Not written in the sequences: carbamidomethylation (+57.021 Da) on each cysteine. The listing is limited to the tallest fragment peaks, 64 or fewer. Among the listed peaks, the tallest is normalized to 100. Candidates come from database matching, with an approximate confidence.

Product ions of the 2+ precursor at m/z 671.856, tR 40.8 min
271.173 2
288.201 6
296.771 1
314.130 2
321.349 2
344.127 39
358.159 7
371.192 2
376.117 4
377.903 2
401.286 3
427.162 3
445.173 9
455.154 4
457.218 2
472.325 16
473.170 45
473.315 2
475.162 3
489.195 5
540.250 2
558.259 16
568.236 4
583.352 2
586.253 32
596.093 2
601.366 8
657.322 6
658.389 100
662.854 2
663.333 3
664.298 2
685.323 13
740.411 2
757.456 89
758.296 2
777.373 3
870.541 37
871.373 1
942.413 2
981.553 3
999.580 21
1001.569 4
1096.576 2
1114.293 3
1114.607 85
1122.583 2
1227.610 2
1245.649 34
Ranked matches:
1. PMDELVGEALLR (almost certain)
PTMs: none; Elemental formula: C58H99N15O19S; Monoisotopic mass: 1341.6962 Da; Share of listed intensity explained: 91%; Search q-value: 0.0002; Source protein: carbonic anhydrase (cynT, Q1D328); Residues: 207-218; Taxon: Myxococcus xanthus; Termini: one end was not made by the enzyme; Stretches of unproven order: L11-R12
Peak labels: 658.389 -> y6, 757.456 -> y7, 1114.607 -> y10, 473.170 -> b4, 344.127 -> b3, 870.541 -> y8, 1245.649 -> y11, 586.253 -> b5, 999.580 -> y9, 558.259 -> a5, 472.325 -> y4, 685.323 -> b6, 445.173 -> a4, 601.366 -> y5, 358.159 -> DEL internal, 657.322 -> a6, 288.201 -> y2, 455.154 -> b4-H2O, 376.117 -> MDE internal, 401.286 -> y3, 662.854 -> prec-H2O^2+, 371.192 -> GEAL internal, 271.173 -> y2-NH3, 583.352 -> y5-H2O

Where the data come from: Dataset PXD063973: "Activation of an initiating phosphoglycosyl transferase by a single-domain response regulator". The biological source of the sample is Myxococcus xanthus DK 1622. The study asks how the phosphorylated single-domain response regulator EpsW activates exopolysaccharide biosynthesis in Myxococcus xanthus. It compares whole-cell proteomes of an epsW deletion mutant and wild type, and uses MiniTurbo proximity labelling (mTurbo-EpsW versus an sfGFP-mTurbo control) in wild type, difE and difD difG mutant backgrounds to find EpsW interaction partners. The sample: strain: DK1622 background; material: cells. Cleaved with trypsin. Fragment spectra were generated by HCD and measured on Orbitrap Exploris 480.